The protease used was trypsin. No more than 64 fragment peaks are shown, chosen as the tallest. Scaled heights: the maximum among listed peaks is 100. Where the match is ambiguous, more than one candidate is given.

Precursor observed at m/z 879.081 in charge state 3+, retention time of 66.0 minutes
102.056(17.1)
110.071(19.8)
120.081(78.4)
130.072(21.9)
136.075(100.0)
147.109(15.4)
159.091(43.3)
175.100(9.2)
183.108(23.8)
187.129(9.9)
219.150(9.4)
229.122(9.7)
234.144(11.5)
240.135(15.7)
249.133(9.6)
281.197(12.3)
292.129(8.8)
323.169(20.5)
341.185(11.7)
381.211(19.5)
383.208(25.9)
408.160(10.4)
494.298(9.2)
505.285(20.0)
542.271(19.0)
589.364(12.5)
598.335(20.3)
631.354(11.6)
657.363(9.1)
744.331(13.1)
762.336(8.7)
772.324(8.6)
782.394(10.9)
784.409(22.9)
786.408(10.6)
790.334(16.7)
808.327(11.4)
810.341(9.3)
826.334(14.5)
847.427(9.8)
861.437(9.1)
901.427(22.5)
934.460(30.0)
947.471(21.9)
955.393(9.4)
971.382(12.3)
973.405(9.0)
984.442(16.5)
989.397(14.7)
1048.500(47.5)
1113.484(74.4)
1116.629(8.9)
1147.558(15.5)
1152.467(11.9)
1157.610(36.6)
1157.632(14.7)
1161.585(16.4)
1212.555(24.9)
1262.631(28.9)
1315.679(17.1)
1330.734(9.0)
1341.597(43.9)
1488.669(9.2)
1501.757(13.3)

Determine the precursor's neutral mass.
Result 2634.221 Da; calc: (m/z − 1.00728) × 3.

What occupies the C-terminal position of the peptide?
That is lysine (K).

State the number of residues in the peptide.
The peptide is 22 residues long.

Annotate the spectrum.
y3 +YAK 381.21 | y4 +L 494.30 | y5 +Y 657.36 | y6 +E 786.41 | y7 +D 901.43 | y8 +F 1048.50 | y9 +V 1147.56 | b5 542.27 | b9 984.44 | b10 +E 1113.48 | b11 +V 1212.56 | b12 +E 1341.60 | b13 +F 1488.67 | immonium E 102.06 | immonium H 110.07 | immonium F 120.08 | immonium Y 136.08

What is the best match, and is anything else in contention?
VAAYHPETDEVEFVFDEYLYAK
Confidence: confident, 99%

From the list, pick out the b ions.
b5, b9, b10, b11, b12 and b13.

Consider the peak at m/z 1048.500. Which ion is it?
m/z: 1048.500 | Ion: y8 | Description: the last 8 residues (FDEYLYAK), charge 1+